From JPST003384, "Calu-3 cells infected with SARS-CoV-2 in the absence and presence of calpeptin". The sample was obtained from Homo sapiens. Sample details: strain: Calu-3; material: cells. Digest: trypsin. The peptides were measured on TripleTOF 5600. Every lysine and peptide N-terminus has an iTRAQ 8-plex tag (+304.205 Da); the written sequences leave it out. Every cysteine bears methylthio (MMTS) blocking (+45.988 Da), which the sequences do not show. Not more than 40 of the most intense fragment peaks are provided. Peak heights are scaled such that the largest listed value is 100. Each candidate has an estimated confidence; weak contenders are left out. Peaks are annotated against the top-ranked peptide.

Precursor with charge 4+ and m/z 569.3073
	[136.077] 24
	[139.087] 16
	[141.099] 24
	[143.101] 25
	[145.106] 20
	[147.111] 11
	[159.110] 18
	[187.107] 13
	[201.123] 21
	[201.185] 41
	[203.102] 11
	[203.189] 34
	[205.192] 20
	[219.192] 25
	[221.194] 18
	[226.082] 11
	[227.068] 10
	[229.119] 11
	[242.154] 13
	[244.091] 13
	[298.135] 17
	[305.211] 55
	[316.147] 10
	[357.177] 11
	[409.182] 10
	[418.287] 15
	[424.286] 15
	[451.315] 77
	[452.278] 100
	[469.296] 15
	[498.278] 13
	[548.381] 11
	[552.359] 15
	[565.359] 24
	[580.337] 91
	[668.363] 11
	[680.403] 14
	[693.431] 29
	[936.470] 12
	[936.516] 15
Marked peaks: 452.278 -> b(1)+, 580.337 -> b(2)+, 451.315 -> y(1)+, 305.211 -> whole tag, 693.431 -> b(3)+, 565.359 -> y(2)+, 936.516 -> b(5)+, 424.286 -> a(1)+, 357.177 -> internal IQD, 316.147 -> internal DIS
Assignment: FQIQDISVETEDNK (confidence 0.90)
Elemental formula: C85[13C]14H160N24[15N]2O34
Monoisotopic mass: 2273.2001 Da
Precursor error: +0.0 ppm
Matched intensity: 46%
Cleavages seen: 6 of 13
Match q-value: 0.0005
Neutral mass: 2273.200 Da
Stretches of unproven order: Q4-D5, I6-D12